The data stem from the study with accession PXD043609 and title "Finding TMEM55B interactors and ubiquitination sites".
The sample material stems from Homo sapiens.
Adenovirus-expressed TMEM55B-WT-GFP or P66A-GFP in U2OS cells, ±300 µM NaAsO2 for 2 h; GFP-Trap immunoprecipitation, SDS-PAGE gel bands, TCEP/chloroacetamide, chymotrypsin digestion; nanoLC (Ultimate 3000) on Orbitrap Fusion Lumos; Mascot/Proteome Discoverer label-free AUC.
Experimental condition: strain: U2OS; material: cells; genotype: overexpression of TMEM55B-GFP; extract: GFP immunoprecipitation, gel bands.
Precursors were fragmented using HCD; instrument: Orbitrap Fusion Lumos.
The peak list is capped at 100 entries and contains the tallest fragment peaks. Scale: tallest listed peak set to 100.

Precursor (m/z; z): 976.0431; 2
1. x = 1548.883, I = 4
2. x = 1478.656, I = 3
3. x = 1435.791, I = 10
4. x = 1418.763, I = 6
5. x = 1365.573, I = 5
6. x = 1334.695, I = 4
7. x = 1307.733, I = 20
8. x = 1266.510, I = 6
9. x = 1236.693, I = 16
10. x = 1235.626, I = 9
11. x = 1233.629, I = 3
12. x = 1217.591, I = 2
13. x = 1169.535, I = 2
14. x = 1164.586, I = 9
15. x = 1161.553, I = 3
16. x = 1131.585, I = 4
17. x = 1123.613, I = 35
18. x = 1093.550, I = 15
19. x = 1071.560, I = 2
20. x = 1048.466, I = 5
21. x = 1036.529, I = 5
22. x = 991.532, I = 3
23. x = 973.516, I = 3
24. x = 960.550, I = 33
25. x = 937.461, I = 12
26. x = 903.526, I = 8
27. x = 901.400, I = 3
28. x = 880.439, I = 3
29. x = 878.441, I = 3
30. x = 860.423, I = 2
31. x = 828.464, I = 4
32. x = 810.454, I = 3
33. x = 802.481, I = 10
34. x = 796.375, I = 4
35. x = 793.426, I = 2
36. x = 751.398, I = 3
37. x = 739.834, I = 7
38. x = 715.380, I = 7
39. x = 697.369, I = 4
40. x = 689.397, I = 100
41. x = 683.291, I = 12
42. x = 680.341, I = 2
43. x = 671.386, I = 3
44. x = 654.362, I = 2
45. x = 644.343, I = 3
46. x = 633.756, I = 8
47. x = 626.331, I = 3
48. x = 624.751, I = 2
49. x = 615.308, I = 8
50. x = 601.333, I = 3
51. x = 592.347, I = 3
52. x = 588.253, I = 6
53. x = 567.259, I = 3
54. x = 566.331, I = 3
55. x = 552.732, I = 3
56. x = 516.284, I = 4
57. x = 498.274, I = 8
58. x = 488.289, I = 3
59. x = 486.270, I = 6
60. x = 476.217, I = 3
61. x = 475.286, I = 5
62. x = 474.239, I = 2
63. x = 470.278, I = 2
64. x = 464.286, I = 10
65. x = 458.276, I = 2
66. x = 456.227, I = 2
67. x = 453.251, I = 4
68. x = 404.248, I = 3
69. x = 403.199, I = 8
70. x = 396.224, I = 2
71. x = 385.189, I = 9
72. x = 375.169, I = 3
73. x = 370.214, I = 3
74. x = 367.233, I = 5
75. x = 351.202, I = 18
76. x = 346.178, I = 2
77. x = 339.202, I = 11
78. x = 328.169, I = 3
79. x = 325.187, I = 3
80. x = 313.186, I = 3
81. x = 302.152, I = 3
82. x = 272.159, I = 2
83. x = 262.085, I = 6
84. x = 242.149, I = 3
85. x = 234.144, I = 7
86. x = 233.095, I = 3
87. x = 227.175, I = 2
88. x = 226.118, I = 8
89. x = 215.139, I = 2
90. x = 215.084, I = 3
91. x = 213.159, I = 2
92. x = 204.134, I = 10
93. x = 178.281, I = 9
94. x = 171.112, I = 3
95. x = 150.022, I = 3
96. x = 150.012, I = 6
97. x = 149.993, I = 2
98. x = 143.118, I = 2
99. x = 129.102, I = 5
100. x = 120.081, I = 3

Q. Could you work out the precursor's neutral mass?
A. The neutral mass is 1950.072 Da, from (m/z − 1.00728) × 2.

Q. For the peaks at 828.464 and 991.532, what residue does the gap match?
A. A gap of 163.068 fits tyrosine (Y), residue mass 163.063.

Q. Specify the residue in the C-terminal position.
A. Lysine, written K.

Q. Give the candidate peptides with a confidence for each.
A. GLMTLQALYGTIPQIFGK
Est. probability: 0.99
Also possible: none close

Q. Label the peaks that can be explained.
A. 120.081 -> Imm-F, 129.102 -> y1-H2O, 143.118 -> a2, 171.112 -> b2, 204.134 -> y2, 215.084 -> int MT-H2O, 215.139 -> int TL, 226.118 -> int PQ, 233.095 -> int MT, 242.149 -> int LQ, 272.159 -> int GTI, 302.152 -> b3, 313.186 -> int LQA, 328.169 -> int LMT-H2O, 339.202 -> int IPQ, 346.178 -> int LMT, 351.202 -> y3, 385.189 -> b4-H2O, 403.199 -> b4, 464.286 -> y4, 474.239 -> int MTLQ, 486.270 -> int PQIF, 488.289 -> a5, 498.274 -> b5-H2O, 516.284 -> b5, 592.347 -> y5, 626.331 -> b6-H2O, 644.343 -> b6, 689.397 -> y6, 697.369 -> b7-H2O, 715.380 -> b7, 802.481 -> y7, 810.454 -> b8-H2O, 828.464 -> b8, 903.526 -> y8, 960.550 -> y9, 973.516 -> b9-H2O, 991.532 -> b9, 1123.613 -> y10, 1131.585 -> b11-H2O, 1236.693 -> y11, 1307.733 -> y12, 1418.763 -> y13-NH3, 1435.791 -> y13, 1548.883 -> y14

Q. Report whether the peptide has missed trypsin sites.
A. It has none.

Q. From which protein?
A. Vacuolar protein sorting-associated protein 33A (VPS33A, Q96AX1), residues 178 to 195.

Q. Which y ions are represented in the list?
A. y2, y3, y4, y5, y6, y7, y8, y9, y10, y11, y12, y13 and y14.